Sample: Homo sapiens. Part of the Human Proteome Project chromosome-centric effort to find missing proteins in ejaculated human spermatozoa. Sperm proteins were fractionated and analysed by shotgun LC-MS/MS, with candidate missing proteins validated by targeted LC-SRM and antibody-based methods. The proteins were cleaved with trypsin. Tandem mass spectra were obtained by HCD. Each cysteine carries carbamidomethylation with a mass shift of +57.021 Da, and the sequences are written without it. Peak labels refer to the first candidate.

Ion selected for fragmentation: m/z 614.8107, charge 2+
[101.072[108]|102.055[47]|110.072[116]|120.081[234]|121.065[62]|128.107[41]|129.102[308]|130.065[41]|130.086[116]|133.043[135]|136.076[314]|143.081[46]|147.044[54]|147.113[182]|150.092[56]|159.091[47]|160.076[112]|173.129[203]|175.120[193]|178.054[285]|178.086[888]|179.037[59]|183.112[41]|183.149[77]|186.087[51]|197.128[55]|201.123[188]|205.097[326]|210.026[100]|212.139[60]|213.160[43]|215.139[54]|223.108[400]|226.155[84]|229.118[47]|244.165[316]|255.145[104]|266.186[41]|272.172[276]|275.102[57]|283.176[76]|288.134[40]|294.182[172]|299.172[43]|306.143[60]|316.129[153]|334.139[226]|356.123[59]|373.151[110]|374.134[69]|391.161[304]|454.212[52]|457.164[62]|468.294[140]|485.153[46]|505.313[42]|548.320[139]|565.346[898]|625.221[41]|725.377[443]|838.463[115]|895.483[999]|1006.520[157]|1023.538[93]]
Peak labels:
ion	m/z
y1+	175.120
y2+	272.172
y4+	468.294
y5+	565.346
y5++	283.176
y6+	725.377
y7+	838.463
y8+	895.483
y9+	1023.538
b2+	334.139
b3+	391.161
y2-NH3+	255.145
y5-NH3+	548.320
y9-NH3+	1006.520
b2-H2O+	316.129
b3-H2O+	373.151
b3-NH3+	374.134
a1+	178.086
a2+	306.143
int QG	186.087
int PV	197.128
int PPV	294.182
int QGL	299.172
int CPPV	454.212
imm(Q)	101.072
imm(C(cam))	133.043
imm(Y)	136.076
Candidate: [Acetyl]-YQGLCPPVPR
Conf.: 0.99
PTMs: acetylation on the N-terminus | Chemical formula: C55H85N15O15S | Calculated monoisotopic mass: 1227.6070 Da | Share of listed intensity explained: 61% | Organism: Homo sapiens | Neutral mass: 1227.607 Da | Order taken from the database: P7-V8